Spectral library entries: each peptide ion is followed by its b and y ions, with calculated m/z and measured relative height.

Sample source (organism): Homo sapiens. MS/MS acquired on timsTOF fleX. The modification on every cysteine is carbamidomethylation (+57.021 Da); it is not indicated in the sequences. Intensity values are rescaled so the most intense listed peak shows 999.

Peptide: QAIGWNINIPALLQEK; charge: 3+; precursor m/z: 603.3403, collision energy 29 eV
{456.282, 999} y8++
{630.382, 505} y5
{670.331, 370} b6
{701.419, 763} y6
{783.415, 528} b7
{798.472, 651} y7
{897.458, 112} b8
{1138.683, 887} y10

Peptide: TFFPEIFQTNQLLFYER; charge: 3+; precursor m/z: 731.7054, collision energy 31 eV
{249.123, 874} b2
{304.162, 485} y2
{364.192, 793} y5++
{396.192, 602} b3
{467.225, 573} y3
{493.245, 676} b4
{541.785, 992} y8++
{614.293, 999} y4
{622.287, 470} b5
{656.338, 617} y10++
{727.377, 595} y5
{729.872, 698} y11++
{735.371, 176} b6
{840.461, 323} y6
{882.440, 404} b7
{899.462, 360} y14++
{968.520, 73} y7
{972.996, 279} y15++
{1010.498, 404} b8
{1082.563, 220} y8
{1111.546, 492} b9
{1183.611, 154} y9

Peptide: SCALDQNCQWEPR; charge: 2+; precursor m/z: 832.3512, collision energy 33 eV
{272.172, 999} y2
{319.107, 305} b3
{401.214, 584} y3
{432.191, 422} b4
{547.218, 603} b5
{587.294, 318} y4
{675.277, 227} b6
{715.352, 480} y5
{789.320, 350} b7
{875.383, 279} y6
{949.350, 350} b8
{989.426, 162} y7
{1077.409, 389} b9
{1232.511, 435} y9
{1345.595, 350} y10
{1392.531, 435} b11
{1416.632, 292} y11